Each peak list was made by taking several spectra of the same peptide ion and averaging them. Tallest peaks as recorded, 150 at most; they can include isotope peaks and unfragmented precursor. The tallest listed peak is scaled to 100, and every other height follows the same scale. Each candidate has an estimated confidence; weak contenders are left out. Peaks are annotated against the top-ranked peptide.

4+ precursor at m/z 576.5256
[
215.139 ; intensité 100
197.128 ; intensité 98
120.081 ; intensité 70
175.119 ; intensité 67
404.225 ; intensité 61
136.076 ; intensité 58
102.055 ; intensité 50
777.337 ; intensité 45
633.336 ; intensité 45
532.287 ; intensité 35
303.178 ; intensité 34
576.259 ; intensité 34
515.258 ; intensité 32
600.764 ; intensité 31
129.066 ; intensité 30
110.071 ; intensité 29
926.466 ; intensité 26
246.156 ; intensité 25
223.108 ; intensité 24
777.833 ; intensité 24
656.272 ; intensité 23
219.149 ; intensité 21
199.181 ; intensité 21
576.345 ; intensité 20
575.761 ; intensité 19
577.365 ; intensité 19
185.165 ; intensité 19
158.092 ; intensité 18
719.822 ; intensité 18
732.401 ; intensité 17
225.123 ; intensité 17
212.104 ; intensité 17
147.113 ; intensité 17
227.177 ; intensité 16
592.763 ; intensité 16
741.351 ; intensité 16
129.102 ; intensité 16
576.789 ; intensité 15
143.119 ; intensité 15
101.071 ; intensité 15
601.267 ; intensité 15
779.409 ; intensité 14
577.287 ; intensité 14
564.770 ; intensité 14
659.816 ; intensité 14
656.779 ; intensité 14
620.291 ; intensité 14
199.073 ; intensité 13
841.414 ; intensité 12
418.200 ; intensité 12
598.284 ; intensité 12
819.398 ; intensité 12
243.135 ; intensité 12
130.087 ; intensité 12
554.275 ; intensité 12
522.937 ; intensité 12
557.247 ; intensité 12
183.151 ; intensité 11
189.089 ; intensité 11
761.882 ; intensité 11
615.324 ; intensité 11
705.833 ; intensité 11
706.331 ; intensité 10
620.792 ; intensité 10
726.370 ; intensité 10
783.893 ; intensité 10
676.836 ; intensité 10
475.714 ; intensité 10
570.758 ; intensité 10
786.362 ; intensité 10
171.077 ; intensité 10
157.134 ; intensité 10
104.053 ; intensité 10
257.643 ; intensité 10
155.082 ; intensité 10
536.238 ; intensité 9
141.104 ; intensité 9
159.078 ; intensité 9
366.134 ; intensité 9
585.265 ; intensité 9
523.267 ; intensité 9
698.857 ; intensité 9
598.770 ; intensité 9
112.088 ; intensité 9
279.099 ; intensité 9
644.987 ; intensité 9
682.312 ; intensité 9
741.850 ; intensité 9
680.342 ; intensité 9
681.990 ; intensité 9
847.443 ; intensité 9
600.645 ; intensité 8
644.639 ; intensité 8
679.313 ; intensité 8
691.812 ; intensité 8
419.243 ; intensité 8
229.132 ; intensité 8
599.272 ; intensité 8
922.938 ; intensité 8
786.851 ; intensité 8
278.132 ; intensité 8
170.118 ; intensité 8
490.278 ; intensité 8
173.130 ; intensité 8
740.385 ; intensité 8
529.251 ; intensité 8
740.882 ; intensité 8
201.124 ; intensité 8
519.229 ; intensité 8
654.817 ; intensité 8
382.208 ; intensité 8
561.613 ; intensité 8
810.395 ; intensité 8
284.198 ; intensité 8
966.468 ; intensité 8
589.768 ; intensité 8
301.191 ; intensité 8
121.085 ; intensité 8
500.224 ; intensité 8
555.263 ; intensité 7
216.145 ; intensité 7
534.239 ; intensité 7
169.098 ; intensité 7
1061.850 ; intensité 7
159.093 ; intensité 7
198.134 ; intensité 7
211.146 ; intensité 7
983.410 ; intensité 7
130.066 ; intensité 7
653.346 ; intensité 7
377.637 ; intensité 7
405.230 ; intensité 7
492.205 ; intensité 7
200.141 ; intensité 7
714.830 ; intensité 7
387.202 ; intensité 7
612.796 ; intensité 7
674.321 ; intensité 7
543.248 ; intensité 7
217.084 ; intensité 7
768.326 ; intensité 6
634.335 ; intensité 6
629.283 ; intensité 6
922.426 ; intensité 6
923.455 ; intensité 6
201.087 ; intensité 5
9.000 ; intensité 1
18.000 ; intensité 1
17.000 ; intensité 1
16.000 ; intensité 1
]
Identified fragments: y1 +R 175.12, y2 +A 246.16, y3 +G 303.18, y4 +T 404.23, y5 +Q 532.29, y6 +T 633.34, y7 +V 732.40, y8 +D 847.44, y10(2+) +GE(k) 536.24, y11(2+) +L 592.76, y13(2+) +LV 698.86, y15(2+) +AV 783.89, y16(2+) +D 841.41, y17(2+) +Y 922.94, y18(2+) +S 966.47, b2 +EI 243.14, y1-NH3 158.09, y2-NH3 229.13, y4-NH3 387.20, y5-NH3 515.26, y5-H2O(2+) 257.64, y6-H2O 615.32, b2-H2O 225.12, a1 102.06, a2 215.14, internal-AVL 284.20, internal-SYD 366.13, Q immonium 101.07, R-NH3 immonium 112.09, Y immonium 136.08, a2 M+1 216.15, y4 M+1 405.23, y6 M+1 634.34, y17(2+) M+1 923.46
Leading candidate: EIESYDAVLVLGEDVTQTGAR with a potassium ion in place of a proton (+37.956 Da); the site is not settled
Reliability: 99%
Protein's organism: Escherichia coli

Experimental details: The sample was sourced from Escherichia coli. Precursor fragmentation: HCD.